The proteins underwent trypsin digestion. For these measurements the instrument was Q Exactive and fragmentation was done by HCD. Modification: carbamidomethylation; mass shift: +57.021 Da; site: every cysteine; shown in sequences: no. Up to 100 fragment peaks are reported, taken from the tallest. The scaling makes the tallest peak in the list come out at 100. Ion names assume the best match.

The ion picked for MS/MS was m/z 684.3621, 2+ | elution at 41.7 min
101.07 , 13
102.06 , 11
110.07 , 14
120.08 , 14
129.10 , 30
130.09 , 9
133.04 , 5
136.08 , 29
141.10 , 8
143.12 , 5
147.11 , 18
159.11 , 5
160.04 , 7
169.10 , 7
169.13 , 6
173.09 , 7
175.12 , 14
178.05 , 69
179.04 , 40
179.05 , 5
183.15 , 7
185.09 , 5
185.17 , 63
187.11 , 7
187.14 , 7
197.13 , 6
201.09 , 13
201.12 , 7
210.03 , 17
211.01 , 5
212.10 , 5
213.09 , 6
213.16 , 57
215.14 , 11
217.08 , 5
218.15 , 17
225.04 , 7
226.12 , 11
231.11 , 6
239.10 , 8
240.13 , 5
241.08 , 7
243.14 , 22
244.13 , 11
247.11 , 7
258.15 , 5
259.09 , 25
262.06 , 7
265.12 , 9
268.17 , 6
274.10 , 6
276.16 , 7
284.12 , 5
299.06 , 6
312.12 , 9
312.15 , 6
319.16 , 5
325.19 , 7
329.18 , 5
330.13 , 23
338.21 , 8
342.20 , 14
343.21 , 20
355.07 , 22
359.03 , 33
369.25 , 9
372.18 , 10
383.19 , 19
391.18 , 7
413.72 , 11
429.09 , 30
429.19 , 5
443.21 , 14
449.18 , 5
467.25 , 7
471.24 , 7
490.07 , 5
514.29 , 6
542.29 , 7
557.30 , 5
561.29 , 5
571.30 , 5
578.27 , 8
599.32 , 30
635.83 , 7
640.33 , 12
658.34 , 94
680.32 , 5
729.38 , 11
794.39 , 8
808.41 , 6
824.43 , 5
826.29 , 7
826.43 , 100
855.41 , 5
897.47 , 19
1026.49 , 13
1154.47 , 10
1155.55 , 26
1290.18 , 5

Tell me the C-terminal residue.
Lysine, written K.

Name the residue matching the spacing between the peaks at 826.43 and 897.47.
With a residue mass of 71.04, alanine (A) matches the gap of 71.04.

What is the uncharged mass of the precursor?
The calculation (m/z − 1.00728) × 2 returns 1366.710 Da.

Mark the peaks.
y8+	826.43
y6+	658.34
a2+	185.17
b2+	213.16
y1-H2O+	129.10
y11+	1155.55
int(EEA)	330.13
int(PGLD)	383.19
y9+	897.47
y1+	147.11
int(LEEA)	443.21
b3+	342.20
y6-H2O+	640.33
E immonium	102.06
int(APG)	226.12
y8++	413.72
y7+	729.38
int(LEE)	372.18
y1-NH3+	130.09
int(EEA-H2O)	312.12
b4+	471.24
b5+	542.29
y2+	276.16
y3+	391.18
y8-H2O+	808.41
int(PGL)	268.17
a5+	514.29
y5+	561.29
y2-H2O+	258.15
int(APA)	240.13

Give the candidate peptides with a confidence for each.
VLEEAPAPGLDEK, probability 99%

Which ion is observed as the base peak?
m/z 826.43 is assigned as y8+, that is, the last 8 residues (PAPGLDEK), charge 1+.

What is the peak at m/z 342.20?
You are looking at b3+ at m/z 342.20, which corresponds to the first 3 residues (VLE), charge 1+.

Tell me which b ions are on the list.
b2, b3, b4 and b5.